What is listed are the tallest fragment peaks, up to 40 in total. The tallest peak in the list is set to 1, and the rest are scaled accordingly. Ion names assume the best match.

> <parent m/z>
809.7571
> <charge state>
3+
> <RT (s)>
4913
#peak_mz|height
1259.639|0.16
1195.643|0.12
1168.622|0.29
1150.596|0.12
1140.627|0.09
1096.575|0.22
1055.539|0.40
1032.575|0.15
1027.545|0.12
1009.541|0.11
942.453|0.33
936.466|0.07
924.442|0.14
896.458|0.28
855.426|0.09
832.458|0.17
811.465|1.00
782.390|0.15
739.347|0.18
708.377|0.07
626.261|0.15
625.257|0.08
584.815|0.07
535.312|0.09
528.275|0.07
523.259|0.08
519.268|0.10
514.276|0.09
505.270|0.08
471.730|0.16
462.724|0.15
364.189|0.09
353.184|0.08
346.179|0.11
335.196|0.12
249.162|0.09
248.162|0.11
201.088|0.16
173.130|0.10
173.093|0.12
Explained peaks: y2 248.162, y4 523.259, y5 708.377, y7 896.458, y8 1009.541, y8^2 505.270, y9 1096.575, y10 1259.639, b2 201.088, b8 855.426, b9 942.453, b9^2 471.730, b10 1055.539, b10^2 528.275, b11 1168.622, b11^2 584.815, y5-17^2 346.179, y7-64 832.458, y9-64 1032.575, y10-64 1195.643, b9-18 924.442, b9-18^2 462.724, b10-18^2 519.268, a2 173.093, a10 1027.545, a11 1140.627, LYS internal 364.189
Match: AEAMRPAQSILYSLSTK(+57.02)QM(+15.99)TK [90%]
Modifications: carbamidomethylation on K17 and oxidation on M19
Precursor mass error: +8.1 ppm
Backbone bonds with an ion: 11 of 20
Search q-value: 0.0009
Protein: Vitellogenin (A0A8R2M827)
Order not shown by the fragments: A1-E2, A3-Q8, S15-T16, Q18-M19, T20-K21

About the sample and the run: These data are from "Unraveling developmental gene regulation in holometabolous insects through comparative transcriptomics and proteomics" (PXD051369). The specimen is from Bombyx mori. Sample details: material: whole animal; time: egg, freshly laid (white); stage: egg. Proteins were digested with trypsin. Instrument used: Orbitrap Exploris 480. Fragmentation used: HCD.